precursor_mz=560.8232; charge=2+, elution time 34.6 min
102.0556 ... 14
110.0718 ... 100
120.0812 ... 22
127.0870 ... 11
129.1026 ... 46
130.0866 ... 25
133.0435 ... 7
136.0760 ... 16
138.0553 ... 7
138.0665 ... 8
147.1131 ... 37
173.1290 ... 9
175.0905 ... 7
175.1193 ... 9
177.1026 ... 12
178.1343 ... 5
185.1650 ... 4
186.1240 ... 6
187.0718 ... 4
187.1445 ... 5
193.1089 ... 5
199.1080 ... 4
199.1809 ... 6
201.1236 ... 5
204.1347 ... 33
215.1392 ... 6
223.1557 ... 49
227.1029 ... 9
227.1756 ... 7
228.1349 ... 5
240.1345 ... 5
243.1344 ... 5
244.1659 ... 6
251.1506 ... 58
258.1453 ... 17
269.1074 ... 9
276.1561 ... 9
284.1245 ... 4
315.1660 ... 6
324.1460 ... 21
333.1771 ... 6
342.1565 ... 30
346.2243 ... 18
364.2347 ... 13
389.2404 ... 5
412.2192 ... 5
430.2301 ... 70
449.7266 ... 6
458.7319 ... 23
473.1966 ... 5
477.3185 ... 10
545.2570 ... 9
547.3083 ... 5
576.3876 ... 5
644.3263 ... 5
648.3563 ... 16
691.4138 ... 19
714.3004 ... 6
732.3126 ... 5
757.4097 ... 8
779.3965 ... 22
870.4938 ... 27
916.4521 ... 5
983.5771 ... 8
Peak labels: 102.0556 immonium E, 110.0718 immonium H, 129.1026 y1-H2O, 130.0866 y1-NH3, 147.1131 y1, 186.1240 y2-H2O, 187.0718 internal EG, 199.1080 internal PE-CO, 199.1809 internal LL-CO, 204.1347 y2, 223.1557 a2, 227.1029 internal PE, 227.1756 internal LL, 251.1506 b2, 284.1245 internal PEG, 315.1660 y3-H2O, 333.1771 y3, 346.2243 b3-H2O, 364.2347 b3, 412.2192 y4-H2O, 430.2301 y4, 477.3185 b4, 545.2570 y5, 576.3876 b5, 644.3263 y6, 691.4138 b6, 757.4097 y7, 870.4938 y8, 983.5771 y9
Call: HLLLVDPEGK, 0.99
Modifications: none | Formula: C51H85N13O15 | Precursor neutral mass: 1119.632 Da

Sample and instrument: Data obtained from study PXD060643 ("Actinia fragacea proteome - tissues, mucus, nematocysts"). Species of origin: Actinia fragacea. The sample: extract: SDT buffer protein extract, trypsin digest. Digestion: trypsin. The spectra come from Q Exactive HF, and fragmentation was by HCD.